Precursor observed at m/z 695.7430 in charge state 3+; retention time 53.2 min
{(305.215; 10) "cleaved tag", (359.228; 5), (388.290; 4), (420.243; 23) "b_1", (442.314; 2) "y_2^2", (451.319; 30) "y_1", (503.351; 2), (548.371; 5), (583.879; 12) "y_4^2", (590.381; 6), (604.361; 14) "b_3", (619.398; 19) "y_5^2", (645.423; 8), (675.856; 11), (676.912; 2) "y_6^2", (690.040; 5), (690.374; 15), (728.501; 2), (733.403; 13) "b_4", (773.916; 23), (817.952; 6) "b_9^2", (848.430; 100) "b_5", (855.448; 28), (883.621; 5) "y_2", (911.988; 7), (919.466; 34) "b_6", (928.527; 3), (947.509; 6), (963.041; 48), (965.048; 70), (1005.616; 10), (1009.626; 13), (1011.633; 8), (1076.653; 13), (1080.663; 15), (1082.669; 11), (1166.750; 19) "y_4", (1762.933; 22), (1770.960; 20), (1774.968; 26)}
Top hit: [+304.2071]-DLAEDAPWK[+304.2071]K[+304.2071] [high]
Elemental formula: C77[13C]21H156N16[15N]6O26 | Monoisotopic mass: 2084.2088 Da | Mass error: -0.8 ppm | Cleavages seen: 7 of 9 | Observed mass: 2084.207 Da | Stretches of unproven order: L2-A3, P7-W8

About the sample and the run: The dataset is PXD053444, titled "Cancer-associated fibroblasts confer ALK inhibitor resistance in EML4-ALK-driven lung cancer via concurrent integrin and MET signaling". The sample is from Homo sapiens. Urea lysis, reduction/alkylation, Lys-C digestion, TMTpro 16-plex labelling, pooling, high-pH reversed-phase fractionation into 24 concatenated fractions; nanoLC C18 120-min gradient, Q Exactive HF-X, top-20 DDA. Experimental condition: run type: fraction series; extract: whole proteome (no phospho-enrichment); tmt channels: vehicle (DMSO) or ALK inhibitor (AL1), monoculture or coculture with fibroblasts, 4 replicates each; fraction: 16.